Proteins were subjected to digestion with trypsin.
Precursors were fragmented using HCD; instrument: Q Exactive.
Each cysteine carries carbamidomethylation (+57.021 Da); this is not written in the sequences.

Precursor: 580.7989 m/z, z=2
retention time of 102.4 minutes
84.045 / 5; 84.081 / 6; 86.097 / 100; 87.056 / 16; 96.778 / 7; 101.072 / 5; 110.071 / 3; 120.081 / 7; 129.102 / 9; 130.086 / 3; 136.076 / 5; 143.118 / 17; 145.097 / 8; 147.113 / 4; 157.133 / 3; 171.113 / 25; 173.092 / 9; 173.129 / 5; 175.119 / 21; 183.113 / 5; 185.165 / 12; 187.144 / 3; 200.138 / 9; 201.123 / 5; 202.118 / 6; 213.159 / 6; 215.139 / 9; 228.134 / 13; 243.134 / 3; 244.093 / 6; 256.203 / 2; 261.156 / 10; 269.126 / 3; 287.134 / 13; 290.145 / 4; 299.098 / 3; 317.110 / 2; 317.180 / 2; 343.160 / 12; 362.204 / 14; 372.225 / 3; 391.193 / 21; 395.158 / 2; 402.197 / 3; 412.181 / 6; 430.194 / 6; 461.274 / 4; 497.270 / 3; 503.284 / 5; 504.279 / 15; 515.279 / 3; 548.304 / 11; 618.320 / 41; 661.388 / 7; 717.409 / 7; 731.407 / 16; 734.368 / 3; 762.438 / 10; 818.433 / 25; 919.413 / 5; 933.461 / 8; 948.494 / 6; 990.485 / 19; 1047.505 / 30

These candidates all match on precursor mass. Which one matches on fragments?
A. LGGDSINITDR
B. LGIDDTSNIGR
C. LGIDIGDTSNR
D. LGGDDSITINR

Result: A, LGGDSINITDR. Counting the matched b and y ions gives 14 for A, 4 for B, 4 for C and 9 for D.

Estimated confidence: 0.99
Peak annotations: L/I immonium 86.097, y5 618.320, y10 1047.505, y7 818.433, b2 171.113, y3 391.193, y1 175.119, y9 990.485, a2 143.118, y6 731.407, N immonium 87.056, y4 504.279, b3 228.134, b4 343.160, a3 200.138, internal IT 215.139, y8 933.461, b5-18 412.181, b5 430.194, internal SI 201.123, internal SI-18 183.113, internal SI-28 173.129, y2 290.145, a5 402.197, internal IT-28 187.144, internal GGDS 317.110